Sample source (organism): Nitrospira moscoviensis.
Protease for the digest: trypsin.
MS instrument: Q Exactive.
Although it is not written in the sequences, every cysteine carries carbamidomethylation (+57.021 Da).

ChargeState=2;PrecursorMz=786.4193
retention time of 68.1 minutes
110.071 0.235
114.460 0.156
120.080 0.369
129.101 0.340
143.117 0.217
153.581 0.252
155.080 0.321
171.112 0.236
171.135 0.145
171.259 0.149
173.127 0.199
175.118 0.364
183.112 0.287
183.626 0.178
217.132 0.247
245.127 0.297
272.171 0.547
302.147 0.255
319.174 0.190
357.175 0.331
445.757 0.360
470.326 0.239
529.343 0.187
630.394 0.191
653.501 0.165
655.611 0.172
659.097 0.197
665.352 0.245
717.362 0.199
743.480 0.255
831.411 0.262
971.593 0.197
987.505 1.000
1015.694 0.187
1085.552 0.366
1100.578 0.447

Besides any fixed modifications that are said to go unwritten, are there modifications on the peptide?
No reportable modification.

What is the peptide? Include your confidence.
#1 AVGPFIGVNCTAIPR (0.99)

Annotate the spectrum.
120.080 is F immonium, 143.117 is a2, 171.112 is b2, 175.118 is y1, 272.171 is y2, 302.147 is internal GPF, 717.362 is y6, 831.411 is y7, 987.505 is y9, 1100.578 is y10

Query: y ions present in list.
y1, y2, y6, y7, y9 and y10.

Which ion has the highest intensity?
The signal at m/z 987.505 corresponds to y9, namely the last 9 residues (GVNCTAIPR), charge 1+.

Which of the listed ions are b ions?
b2.